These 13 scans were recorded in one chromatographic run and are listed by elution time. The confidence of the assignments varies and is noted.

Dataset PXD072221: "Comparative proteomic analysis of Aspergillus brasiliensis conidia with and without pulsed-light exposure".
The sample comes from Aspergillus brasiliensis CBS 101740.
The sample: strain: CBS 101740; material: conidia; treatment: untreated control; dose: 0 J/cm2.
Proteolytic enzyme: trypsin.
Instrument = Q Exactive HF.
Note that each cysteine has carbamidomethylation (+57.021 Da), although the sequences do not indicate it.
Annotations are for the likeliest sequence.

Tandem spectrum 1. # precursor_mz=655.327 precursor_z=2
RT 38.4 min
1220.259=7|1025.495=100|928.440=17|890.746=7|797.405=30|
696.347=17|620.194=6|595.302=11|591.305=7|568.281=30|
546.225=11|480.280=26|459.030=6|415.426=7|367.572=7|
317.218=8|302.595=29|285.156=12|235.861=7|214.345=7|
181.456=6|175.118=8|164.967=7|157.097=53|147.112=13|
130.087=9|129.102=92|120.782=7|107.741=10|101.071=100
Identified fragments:
101.07 Imm-Q
129.10 a2
130.09 y1-NH3
147.11 y1
157.10 b2
285.16 b3
317.22 y3
480.28 y4
546.23 PMTTD internal
568.28 y10-H2O++
595.30 y5
696.35 y6
797.41 y7
928.44 y8
1025.50 y9
Sequence: GVQPMTTDYGIK (99%)
Molecular formula: C57H92N14O19S
Specificity: one end was not made by the enzyme
Stretches of unproven order: G1-V2, G10-I11

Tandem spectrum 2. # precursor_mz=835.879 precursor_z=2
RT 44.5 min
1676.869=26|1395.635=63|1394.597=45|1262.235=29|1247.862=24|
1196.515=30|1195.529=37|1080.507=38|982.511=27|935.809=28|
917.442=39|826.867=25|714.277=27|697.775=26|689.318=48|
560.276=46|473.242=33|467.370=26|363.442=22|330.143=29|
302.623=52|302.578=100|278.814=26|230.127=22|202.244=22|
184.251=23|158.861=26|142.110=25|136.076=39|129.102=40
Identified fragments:
136.08 Imm-Y
330.14 b3-NH3
473.24 y4
560.28 y5
689.32 y6
826.87 prec-NH3++
917.44 y8
1080.51 y9
1195.53 y10
1394.60 y12
Sequence: QFAQDYLDESPNSR with an M+1 precursor (99%)
Molecular formula: C71H104N20O27
Stretches of unproven order: Q1-F2, A3-Q4, L7-D8, P11-R14

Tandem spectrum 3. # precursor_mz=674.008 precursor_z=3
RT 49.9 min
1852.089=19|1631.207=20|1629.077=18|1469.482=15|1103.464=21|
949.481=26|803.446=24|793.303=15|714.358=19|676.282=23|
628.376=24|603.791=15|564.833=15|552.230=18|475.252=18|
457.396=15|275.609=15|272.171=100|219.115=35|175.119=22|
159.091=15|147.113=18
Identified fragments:
175.12 y1
272.17 y2
475.25 b9++
603.79 b12++
714.36 y8
949.48 b9
Sequence: M[Oxidation]AAHPLQALGEAVGAAGADPR with an M+1 precursor (85%); alternatively something else (15%)
Molecular formula: C85H139N27O28S
Stretches of unproven order: M1-L9, G10-A12, G14-D19

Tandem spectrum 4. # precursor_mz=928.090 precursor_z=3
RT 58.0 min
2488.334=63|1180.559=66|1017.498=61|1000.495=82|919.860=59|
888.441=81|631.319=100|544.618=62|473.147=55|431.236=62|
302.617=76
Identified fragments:
431.24 y3
631.32 y5
1017.50 y9
1180.56 y10
Sequence: ASSGEFNFQKFNAGDYESAVAEQQR with an M+2 precursor (45%); alternatively ASSGEFNFQKFN[Deamidated]AGDYESAVAEQQR with an M+1 precursor (5%); alternatively something else (50%)
A deamidated peptide is hard to tell from a heavier isotope of the unmodified one.

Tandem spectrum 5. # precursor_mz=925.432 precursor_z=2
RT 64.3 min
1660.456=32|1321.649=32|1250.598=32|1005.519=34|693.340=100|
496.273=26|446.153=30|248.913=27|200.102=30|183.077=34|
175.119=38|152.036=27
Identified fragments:
175.12 y1
183.08 b2-NH3
200.10 b2
693.34 y5
1005.52 y8
Sequence: AQAEEAEDQAIGWFQR with an M+1 precursor (90%)
Molecular formula: C80H117N23O28
Stretches of unproven order: A1-Q2, A3-D8, Q9-I11, G12-Q15

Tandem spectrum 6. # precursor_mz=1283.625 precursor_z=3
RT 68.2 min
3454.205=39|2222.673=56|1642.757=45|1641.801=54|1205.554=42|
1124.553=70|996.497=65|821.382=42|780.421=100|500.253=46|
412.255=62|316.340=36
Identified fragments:
412.26 y4
780.42 y8
821.38 y17++
996.50 y10
1124.55 y12
Sequence: ISMANLYEGEGLKEVTGVQDAPTSTMGASEPEAAPAPK with an M+2 precursor (55%); alternatively something else (45%)

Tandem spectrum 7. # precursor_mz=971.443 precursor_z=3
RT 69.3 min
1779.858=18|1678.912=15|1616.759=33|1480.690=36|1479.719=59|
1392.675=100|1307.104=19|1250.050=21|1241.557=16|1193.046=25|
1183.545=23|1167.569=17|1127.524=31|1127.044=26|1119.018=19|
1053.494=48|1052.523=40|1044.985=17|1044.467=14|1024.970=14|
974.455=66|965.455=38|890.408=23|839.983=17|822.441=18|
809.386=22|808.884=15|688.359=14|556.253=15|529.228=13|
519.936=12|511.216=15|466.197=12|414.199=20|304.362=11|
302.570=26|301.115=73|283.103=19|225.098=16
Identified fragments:
225.10 HS internal
283.10 b3-H2O
301.12 b3
414.20 b4
511.22 b5-H2O
529.23 b5
556.25 PAYHS internal
808.88 y14++
809.39 y14++ isotope
822.44 y7
890.41 y15++
965.46 prec-H2O+++
974.46 y17++
1024.97 y18++
1044.99 y19-NH3++
1052.52 y9
1053.49 y19++
1127.04 y20++
1167.57 y10
1183.55 y21-H2O++
1241.56 y22-NH3++
1250.05 y22++
1392.68 y12
1479.72 y13
1616.76 y14
1779.86 y15
Sequence: N[Deamidated]GQLDMFGTPAYHSPQDTETAQLAYR (85%); alternatively NGQ[Deamidated]LDMFGTPAYHSPQDTETAQLAYR (10%)
The site of the modification is ambiguous.
Molecular formula: C126H186N34O44S
Stretches of unproven order: N1-Q3, P10-A11, P15-Q16, T18-E19, T20-R26

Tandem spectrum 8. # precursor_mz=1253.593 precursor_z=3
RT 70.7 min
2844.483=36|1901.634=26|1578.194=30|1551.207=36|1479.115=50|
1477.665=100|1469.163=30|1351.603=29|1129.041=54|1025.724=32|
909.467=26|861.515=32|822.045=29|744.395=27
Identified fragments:
861.52 y7
1129.04 y20++
1469.16 y27-NH3++
1477.67 y27++
1551.21 y28++
Sequence: LGLDEQFPGVEEADGEYTLTEAAETDDGTRRPFK with an M+2 precursor (60%); alternatively something else (40%)

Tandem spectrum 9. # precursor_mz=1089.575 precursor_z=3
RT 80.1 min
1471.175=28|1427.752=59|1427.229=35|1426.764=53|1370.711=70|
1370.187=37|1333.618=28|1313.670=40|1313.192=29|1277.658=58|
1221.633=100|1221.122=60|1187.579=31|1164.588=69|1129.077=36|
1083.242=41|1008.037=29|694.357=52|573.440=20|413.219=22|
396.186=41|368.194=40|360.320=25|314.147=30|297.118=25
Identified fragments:
297.12 b4-NH3
314.15 b4
396.19 b5-NH3
413.22 b5
694.36 b8-H2O
1083.24 prec-H2O+++
1129.08 y21++
1164.59 y22++
1221.12 y23++
1221.63 y23++ isotope
1277.66 y24++
1313.19 y25++
1370.71 y26++
1427.23 y27++
Sequence: QGGAVIN[Deamidated]ALLAQDADVEILAVTRNPQSGTSQK with an M+1 precursor (80%); alternatively QGGAVINALLAQDADVEILAVTRNPQSGTSQK with an M+2 precursor (5%); alternatively something else (15%)
A deamidated peptide is hard to tell from a heavier isotope of the unmodified one.

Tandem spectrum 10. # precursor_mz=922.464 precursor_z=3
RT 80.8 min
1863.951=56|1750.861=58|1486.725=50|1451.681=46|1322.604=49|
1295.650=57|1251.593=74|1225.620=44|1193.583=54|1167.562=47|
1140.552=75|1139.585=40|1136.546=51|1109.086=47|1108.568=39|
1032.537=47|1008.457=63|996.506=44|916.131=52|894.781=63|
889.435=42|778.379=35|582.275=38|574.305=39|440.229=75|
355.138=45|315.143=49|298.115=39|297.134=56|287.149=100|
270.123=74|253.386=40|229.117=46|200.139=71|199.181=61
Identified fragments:
229.12 ID internal
287.15 a2
297.13 b2-H2O
298.12 b2-NH3
315.14 b2
355.14 b3-NH3
582.28 b5-H2O
778.38 y6
916.13 prec-H2O+++
996.51 b9-H2O
1008.46 y8
1032.54 y18++
1108.57 y20-CH4SO++
1136.55 y9
1140.55 y20++
1225.62 y22++
1251.59 y10
1322.60 y11
1451.68 y12
1750.86 y15
1863.95 y16
Sequence: QWGIDTSLLSLVEADKTENM[Oxidation]EQIK with an M+1 precursor (90%)
Molecular formula: C119H194N30O43S
Stretches of unproven order: Q1-W2, G3-I4, D5-T6, S7-L8, S10-V12, T17-E18, N19-K24

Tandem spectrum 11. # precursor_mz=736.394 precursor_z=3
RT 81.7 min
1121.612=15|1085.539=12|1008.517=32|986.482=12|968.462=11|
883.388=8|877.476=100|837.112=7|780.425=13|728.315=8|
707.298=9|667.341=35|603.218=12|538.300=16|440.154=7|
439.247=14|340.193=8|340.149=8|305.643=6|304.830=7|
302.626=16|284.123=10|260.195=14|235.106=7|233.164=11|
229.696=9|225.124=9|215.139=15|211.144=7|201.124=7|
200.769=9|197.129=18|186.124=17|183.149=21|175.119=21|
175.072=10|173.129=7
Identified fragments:
175.12 y1
183.15 PI-CO internal
197.13 TI-H2O internal
211.14 PI internal
215.14 TI internal
439.25 y7++
538.30 y4
667.34 y5
780.43 y6
877.48 y7
968.46 b8-H2O
986.48 b8
1008.52 y8
1121.61 y9
Sequence: TKYTIYESVIMPIESYLR with an M+1 precursor (90%)
Molecular formula: C102H160N22O30S
Stretches of unproven order: T1-S8, S15-L17

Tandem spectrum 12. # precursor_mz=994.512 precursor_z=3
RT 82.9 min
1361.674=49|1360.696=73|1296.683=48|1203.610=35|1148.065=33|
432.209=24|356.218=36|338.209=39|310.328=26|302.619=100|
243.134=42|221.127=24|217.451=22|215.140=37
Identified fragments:
215.14 a2
243.13 b2
338.21 b3-H2O
356.22 b3
1203.61 y22++
1296.68 y13-CH4SO
1360.70 y13
Sequence: ELLAFLEVADNEFKPAM[Oxidation]TTQIGIAADR with an M+2 precursor (60%); alternatively something else (40%)

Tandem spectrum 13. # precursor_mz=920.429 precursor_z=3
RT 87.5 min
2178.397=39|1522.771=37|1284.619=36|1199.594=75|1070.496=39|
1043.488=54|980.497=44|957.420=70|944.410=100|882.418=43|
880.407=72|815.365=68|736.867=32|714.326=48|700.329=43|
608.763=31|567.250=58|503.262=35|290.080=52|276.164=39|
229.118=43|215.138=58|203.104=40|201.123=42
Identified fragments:
201.12 DL-CO internal
229.12 DL internal
276.16 y2
290.08 CE internal
567.25 y5
700.33 b7
714.33 y6
815.37 y7
880.41 y8-CH4SO
944.41 y8
957.42 b10
1043.49 y9
1070.50 b11
1284.62 y11
Sequence: TQGDLNAAADILCELQVETFGSM[Oxidation]TR with an M+3 precursor (80%); alternatively TQGDLNAAADILCELQ[Deamidated]VETFGSM[Oxidation]TR with an M+2 precursor (10%)
A deamidated peptide is hard to tell from a heavier isotope of the unmodified one.